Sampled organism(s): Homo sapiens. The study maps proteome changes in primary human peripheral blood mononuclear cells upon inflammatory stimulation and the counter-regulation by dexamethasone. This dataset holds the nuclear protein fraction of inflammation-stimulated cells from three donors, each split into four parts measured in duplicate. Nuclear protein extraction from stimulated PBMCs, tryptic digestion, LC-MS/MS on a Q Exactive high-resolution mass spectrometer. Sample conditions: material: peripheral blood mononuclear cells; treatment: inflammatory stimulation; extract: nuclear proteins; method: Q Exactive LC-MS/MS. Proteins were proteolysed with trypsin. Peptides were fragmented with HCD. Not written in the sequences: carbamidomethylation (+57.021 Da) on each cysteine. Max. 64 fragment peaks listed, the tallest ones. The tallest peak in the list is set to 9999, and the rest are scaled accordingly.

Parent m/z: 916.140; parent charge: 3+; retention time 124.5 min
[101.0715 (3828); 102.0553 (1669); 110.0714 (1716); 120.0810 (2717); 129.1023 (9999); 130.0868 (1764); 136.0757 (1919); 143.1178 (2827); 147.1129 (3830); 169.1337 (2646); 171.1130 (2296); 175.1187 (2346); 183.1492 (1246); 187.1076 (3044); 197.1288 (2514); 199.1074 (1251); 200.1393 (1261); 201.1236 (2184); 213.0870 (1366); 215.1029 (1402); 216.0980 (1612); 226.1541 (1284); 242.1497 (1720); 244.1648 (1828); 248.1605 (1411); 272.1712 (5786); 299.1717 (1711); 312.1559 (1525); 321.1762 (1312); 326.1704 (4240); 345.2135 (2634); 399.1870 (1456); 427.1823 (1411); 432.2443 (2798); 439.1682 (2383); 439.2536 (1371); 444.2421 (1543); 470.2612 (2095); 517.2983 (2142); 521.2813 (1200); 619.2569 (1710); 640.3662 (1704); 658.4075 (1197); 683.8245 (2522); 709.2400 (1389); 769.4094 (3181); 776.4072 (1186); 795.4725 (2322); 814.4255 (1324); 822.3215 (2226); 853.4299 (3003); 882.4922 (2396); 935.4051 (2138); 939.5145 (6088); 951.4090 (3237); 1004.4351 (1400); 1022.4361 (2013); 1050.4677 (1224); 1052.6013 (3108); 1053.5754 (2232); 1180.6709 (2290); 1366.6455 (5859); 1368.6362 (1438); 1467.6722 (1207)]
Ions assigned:
147.11,y1 +K
248.16,y2 +T
345.21,y3 +P
432.24,y4 +S
658.41,y6 +LL
795.47,y7 +H
1366.65,y12
683.82,y12²⁺
444.24,b4
640.37,b6 +PV
769.41,b7 +E
882.49,b8 +I
939.51,b9 +G
470.26,b9²⁺
1052.60,b10 +I
129.10,y1-H2O
130.09,y1-NH3
299.17,GIQ internal
326.17,EPV internal
439.25,PVEI internal
709.24,PDEDDH internal
101.07,Q immonium
102.06,E immonium
110.07,H immonium
Assignment: KVSEPVEIGIQVTPDEDDHLLSPTK
How sure: 99%
Mods: none; Monoisotopic mass: 2745.4073 Da; Cleavages seen: 13 of 24; From protein: B-cell lymphoma/leukemia 11B (BCL11B, Q9C0K0); Residues: 108-132; Protein's organism: Homo sapiens; Precursor neutral mass: 2745.398 Da; Order taken from the database: K1-E4, P5-V6, Q11-T13, P14-D18